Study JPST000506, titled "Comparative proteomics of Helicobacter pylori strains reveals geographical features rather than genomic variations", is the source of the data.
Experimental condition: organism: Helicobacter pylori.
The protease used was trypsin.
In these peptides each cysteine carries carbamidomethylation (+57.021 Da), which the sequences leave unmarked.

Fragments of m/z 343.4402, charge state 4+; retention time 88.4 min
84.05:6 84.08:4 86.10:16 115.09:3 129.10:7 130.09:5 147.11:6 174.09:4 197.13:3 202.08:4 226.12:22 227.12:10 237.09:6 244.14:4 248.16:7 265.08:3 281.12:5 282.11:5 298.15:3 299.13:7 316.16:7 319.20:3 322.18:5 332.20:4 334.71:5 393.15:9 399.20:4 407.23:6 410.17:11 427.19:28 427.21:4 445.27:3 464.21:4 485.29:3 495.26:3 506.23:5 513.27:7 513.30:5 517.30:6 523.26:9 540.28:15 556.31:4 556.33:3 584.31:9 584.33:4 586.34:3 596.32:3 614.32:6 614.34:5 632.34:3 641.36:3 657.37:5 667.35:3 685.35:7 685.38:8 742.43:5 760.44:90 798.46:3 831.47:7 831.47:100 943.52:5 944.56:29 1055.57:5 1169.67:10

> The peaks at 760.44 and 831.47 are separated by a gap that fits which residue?
Taking the difference yields 71.03, in agreement with alanine (A), residue mass 71.04.

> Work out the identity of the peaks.
147.11 y_1 +K; 248.16 y_2 +T; 319.20 y_3 +A; 517.30 y_5 +PT; 760.44 y_7 +SR; 831.47 y_8 +A; 944.56 y_9 +L; 1169.67 y_11 +PQ; 202.08 b_2 +NS; 299.13 b_3 +P; 427.19 b_4 +Q; 540.28 b_5 +L; 129.10 y_1-H2O; 130.09 y_1-NH3; 742.43 y_7-H2O; 407.23 y_8-H2O 2+; 1055.57 y_10-NH3; 281.12 b_3-H2O; 282.11 b_3-NH3; 410.17 b_4-NH3; 523.26 b_5-NH3; 174.09 a_2; 226.12 int PQ; 244.14 int SR

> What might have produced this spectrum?
NSPQLASRPTATK (near certain)

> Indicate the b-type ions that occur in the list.
b2, b3, b4 and b5.